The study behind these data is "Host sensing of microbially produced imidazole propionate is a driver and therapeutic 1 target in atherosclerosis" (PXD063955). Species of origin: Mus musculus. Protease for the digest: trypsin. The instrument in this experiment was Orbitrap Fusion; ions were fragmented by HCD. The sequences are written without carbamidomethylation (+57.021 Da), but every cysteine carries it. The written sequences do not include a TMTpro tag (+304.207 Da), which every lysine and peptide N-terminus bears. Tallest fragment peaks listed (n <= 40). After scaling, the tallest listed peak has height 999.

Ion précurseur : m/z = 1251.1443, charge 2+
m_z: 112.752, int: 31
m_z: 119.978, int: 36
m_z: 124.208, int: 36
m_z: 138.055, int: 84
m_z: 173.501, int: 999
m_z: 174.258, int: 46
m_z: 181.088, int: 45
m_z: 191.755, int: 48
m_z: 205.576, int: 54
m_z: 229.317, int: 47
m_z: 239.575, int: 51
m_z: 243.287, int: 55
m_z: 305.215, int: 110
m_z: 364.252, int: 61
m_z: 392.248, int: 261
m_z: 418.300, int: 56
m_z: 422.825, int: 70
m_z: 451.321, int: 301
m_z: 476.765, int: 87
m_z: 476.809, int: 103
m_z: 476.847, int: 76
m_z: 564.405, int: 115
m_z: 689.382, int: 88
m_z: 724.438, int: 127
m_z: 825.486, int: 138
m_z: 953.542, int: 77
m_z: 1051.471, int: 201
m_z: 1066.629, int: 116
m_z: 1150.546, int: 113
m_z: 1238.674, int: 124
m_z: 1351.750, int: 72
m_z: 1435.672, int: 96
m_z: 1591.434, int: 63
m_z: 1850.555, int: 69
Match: SPAESCDVLGDIQTCIK
Estimated confidence: confident, 99%
Mass error: -2.3 ppm | Explained intensity: 49% | Cleavages seen: 11 of 16 | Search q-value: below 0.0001 | From protein: Myb-binding protein 1A (Mybbp1a, Q7TPV4) | Taxon: Mus musculus | Precursor neutral mass: 2500.274 Da | Residues the ladder does not order: P2-E4, S5-D7, G10-D11
Fragment assignments: y1 (451.321) | b1 (392.248) | b7 (1051.471) | y4 (825.486) | y3 (724.438) | y8 (1238.674) | y6 (1066.629) | y2 (564.405) | b8 (1150.546) | tag ion (305.215) | b11 (1435.672) | b4 (689.382) | y5 (953.542) | y9 (1351.750) | a1 (364.252)